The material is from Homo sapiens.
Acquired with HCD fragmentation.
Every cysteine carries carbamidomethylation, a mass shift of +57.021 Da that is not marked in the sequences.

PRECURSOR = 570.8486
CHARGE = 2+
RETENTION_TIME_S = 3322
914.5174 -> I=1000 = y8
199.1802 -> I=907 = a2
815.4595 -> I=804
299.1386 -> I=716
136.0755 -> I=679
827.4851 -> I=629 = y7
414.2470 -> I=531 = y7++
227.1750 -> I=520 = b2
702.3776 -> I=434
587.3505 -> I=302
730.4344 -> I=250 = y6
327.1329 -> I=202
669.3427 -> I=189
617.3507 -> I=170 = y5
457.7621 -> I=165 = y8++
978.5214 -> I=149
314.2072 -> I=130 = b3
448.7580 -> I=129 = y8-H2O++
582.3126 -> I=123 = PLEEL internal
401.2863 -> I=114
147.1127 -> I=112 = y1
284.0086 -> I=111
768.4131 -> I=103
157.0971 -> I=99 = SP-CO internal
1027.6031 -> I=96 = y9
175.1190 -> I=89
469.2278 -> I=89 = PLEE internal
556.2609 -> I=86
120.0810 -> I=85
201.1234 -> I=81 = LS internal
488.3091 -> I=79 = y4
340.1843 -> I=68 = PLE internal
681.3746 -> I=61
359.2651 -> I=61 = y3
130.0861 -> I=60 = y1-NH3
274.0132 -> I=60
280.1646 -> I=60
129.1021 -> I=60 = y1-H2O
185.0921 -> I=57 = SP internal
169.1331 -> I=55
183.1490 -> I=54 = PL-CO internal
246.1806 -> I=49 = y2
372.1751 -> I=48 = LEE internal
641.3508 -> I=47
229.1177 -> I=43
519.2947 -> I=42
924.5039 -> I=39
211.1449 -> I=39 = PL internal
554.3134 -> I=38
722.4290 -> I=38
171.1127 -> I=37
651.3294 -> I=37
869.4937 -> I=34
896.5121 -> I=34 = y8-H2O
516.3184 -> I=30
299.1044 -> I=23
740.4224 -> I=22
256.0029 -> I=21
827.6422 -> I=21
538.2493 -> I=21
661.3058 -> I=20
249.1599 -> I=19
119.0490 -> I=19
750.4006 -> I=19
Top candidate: LLSPLEELVK
Assignment confidence: confident
Could also be: none close
Mods: none | Formula: C53H93N11O16 | Precursor mass error: +2.2 ppm | Intensity explained: 54% | From protein: Nuclear pore glycoprotein p62 (NUP62, P37198) | Precursor neutral mass: 1139.683 Da